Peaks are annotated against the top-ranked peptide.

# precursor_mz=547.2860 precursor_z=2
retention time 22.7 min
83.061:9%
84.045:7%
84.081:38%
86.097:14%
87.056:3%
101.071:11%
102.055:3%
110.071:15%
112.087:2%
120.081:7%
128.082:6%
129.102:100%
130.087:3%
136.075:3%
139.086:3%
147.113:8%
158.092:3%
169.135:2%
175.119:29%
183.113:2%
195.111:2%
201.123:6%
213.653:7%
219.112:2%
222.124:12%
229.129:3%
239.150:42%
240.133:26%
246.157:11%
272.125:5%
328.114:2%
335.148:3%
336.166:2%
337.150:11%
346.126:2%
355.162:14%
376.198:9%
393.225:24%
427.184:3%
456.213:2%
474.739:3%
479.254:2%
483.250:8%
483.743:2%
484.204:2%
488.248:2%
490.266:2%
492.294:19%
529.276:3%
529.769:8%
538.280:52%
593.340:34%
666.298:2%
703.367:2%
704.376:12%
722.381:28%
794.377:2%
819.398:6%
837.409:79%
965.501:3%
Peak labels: y1+ +R at 175.12 | y2+ +A at 246.16 | y3+ +F at 393.23 | y4+ +V at 492.29 | y5+ +T at 593.34 | y6+ +E at 722.38 | y7+ +D at 837.41 | y8+ +K at 965.50 | y8++ at 483.25 | y1-NH3+ at 158.09 | y2-NH3+ at 229.13 | y3-NH3+ at 376.20 | y6-H2O+ at 704.38 | y7-H2O+ at 819.40 | y8-NH3++ at 474.74 | b2-H2O+ at 239.15 | b2-NH3+ at 240.13 | b3-NH3+ at 355.16 | b4-NH3+ at 484.20 | a1+ at 101.07 | precursor-H2O++ at 538.28 | internal TV-H2O at 183.11 | internal TV at 201.12 | internal FA at 219.11 | internal DET-H2O at 328.11 | internal DET at 346.13 | Imm-E-H2O at 84.05 | Imm-K-NH3 at 84.08 | Imm-E at 102.06 | Imm-R-NH3 at 112.09 | Imm-F at 120.08
Putative peptide: QKDETVFAR (confidence 0.99)
Modified residues: none; Theoretical neutral mass: 1092.5564 Da; Mass error: +1.0 ppm; Intensity explained: 67%; Bonds covered: 8 of 8; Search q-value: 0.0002; Organism: Dreissena polymorpha; Observed mass: 1092.557 Da

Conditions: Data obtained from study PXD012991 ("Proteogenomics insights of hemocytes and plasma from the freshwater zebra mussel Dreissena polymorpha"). organism=Dreissena polymorpha. Proteins were digested with trypsin. The mass spectrometer was Q Exactive.